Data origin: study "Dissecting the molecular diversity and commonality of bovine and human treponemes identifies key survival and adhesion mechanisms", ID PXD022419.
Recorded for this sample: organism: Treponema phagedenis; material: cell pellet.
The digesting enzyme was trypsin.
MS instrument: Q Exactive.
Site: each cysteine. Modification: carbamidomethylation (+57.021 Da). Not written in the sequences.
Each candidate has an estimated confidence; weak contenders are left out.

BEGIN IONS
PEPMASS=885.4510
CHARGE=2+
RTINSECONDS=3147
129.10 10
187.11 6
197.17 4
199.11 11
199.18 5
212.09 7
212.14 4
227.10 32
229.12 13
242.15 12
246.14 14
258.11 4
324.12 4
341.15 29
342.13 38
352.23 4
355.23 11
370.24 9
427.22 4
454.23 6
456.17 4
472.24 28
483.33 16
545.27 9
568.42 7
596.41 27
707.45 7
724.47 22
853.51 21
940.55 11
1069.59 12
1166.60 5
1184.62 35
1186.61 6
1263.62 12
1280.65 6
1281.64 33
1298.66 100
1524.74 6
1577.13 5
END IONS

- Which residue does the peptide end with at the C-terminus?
  L/I, that is, leucine or isoleucine.

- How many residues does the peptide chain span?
  Residues: 15.

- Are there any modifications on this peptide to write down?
  None.

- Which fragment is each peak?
  y_2 246.14, y_4 472.24, b_3 370.24, b_4 483.33, b_5 596.41, b_6 724.47, b_7 853.51, b_8 940.55, b_9 1069.59, b_10 1184.62, b_11 1298.66, b_13 1524.74, y_2-NH3 229.12, y_4-H2O 454.23, b_3-H2O 352.23, b_6-NH3 707.45, b_10-H2O 1166.60, b_11-H2O 1280.65, b_11-NH3 1281.64, a_5 568.42, internal PE-CO 199.11, internal PE 227.10, internal LQ 242.15, internal QE 258.11, internal NPE 341.15, internal LQL 355.23, internal EDNP 456.17

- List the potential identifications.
  KLQLLQESEDNPENI, very strong, 99%

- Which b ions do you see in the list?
  b3, b4, b5, b6, b7, b8, b9, b10, b11 and b13.

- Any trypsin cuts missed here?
  Yes; the enzyme missed 1, after K1.